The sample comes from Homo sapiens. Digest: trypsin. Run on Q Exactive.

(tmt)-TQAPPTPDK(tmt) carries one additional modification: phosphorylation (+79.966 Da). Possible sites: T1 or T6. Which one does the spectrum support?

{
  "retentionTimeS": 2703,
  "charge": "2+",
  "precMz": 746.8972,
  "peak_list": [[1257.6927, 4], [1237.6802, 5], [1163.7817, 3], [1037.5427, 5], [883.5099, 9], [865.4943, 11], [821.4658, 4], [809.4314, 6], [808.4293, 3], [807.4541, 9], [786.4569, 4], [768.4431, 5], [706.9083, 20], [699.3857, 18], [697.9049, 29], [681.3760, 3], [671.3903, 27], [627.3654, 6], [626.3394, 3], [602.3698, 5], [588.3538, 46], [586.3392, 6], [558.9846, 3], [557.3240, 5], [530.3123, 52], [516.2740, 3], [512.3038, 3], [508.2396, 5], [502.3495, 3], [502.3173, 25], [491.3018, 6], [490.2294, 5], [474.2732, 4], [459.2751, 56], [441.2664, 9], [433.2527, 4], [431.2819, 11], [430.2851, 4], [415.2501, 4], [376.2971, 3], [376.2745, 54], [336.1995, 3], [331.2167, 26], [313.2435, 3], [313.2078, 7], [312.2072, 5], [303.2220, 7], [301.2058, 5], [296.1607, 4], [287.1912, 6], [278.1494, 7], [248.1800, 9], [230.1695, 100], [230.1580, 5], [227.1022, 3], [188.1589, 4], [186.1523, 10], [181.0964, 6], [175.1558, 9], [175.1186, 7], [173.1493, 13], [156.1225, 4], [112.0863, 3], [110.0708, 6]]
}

The modification is on T6: (tmt)-TQAPPT(ph)PDK(tmt). Fits T6, not T1: b1 at 331.2167, b2 at 459.2751 and b3 at 530.3123.

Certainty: high
Marked peaks: 230.1695 = intact tag, 303.2220 = a1, 331.2167 = b1, 336.1995 = y4-H3PO4²⁺, 376.2745 = y1, 431.2819 = a2, 433.2527 = y6-H3PO4²⁺, 441.2664 = b2-H2O, 459.2751 = b2, 474.2732 = y2-NH3, 491.3018 = y2, 502.3173 = a3, 512.3038 = b3-H2O, 530.3123 = b3, 588.3538 = y3, 627.3654 = b4, 671.3903 = y4-H3PO4, 697.9049 = p-H3PO4²⁺, 768.4431 = y5-H3PO4, 807.4541 = b6-H3PO4, 865.4943 = y6-H3PO4